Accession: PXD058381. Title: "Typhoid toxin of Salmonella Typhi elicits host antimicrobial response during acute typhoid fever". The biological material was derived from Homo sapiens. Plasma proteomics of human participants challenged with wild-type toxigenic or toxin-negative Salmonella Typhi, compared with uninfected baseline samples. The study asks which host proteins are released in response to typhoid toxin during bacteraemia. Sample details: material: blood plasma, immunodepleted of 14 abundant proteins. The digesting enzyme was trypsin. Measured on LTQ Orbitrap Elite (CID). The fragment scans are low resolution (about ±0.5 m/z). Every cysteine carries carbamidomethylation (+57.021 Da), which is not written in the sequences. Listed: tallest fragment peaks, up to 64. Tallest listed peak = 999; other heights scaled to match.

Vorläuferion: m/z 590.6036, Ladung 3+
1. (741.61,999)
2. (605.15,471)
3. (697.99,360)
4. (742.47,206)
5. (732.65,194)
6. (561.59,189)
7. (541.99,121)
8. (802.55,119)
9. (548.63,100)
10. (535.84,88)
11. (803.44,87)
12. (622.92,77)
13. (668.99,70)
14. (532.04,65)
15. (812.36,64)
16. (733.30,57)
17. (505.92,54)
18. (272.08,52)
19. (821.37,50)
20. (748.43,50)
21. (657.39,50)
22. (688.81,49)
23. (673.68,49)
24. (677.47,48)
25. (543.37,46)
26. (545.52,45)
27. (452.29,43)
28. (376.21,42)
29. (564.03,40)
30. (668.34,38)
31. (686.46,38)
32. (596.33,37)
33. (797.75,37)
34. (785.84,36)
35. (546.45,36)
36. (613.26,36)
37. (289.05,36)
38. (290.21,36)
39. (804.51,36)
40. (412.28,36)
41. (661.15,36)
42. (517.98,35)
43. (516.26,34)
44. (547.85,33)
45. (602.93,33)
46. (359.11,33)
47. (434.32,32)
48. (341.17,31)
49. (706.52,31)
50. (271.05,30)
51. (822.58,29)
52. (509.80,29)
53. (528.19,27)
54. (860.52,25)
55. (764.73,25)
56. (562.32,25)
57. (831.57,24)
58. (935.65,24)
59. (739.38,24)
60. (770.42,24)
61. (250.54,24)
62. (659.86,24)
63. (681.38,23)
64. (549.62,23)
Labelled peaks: b2 (289.05) | b3 (376.21) | y3 (412.28) | b13^3 (541.99) | y9^2 (561.59) | b4 (562.32) | y10^2 (605.15) | y11^2 (697.99) | y12-H2O^2 (732.65) | y12^2 (741.61) | y6 (802.55)
Call: CQSWSSMTPHRHQK 0.99
Modifications: only the fixed ones; Elemental formula: C73H112N26O22S2; Theoretical neutral mass: 1768.7886 Da; Error: +0.2 ppm; Intensity explained: 52%; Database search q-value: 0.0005; From protein: Plasminogen (PLG, P00747); Position in protein: 398-411